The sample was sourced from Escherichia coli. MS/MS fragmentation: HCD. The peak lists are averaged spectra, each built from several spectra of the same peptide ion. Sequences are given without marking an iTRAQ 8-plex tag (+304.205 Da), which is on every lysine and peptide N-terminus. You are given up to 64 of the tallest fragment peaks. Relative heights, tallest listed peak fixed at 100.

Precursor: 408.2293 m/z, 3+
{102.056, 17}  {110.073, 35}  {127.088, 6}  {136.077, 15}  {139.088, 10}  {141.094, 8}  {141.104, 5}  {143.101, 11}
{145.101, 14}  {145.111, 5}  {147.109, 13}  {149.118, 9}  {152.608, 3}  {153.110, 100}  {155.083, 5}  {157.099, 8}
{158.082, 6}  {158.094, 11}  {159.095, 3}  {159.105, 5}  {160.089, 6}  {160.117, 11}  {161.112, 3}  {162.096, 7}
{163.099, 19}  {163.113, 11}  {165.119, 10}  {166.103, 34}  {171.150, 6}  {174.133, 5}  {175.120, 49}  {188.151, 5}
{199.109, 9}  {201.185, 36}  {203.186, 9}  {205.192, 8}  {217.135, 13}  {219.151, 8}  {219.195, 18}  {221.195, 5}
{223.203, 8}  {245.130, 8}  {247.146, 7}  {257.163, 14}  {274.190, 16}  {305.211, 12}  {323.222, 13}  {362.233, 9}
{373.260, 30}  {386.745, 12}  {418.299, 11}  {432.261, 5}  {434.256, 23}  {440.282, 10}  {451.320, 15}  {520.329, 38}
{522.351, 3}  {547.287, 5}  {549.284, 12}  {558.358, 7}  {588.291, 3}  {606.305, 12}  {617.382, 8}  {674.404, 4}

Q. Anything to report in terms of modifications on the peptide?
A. No, none.

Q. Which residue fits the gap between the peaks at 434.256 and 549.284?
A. It works out to 115.028, which fits aspartate (D) (residue mass 115.027).

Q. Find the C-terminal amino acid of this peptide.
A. Arginine, written R.

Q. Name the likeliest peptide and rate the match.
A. {"EDGPFVVR": "99%"}

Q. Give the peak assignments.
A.
175.120,y1
520.329,y4
373.260,y3
434.256,b1
102.056,imm E
274.190,y2
257.163,y2-NH3
606.305,b3
549.284,b2
305.211,whole tag
158.094,y1-NH3
617.382,y5
674.404,y6
159.095,y1-NH3+i

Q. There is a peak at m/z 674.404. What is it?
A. Peak m/z 674.404 -> y6: the last 6 residues (GPFVVR), charge 1+.

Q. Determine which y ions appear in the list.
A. y1, y2, y3, y4, y5 and y6.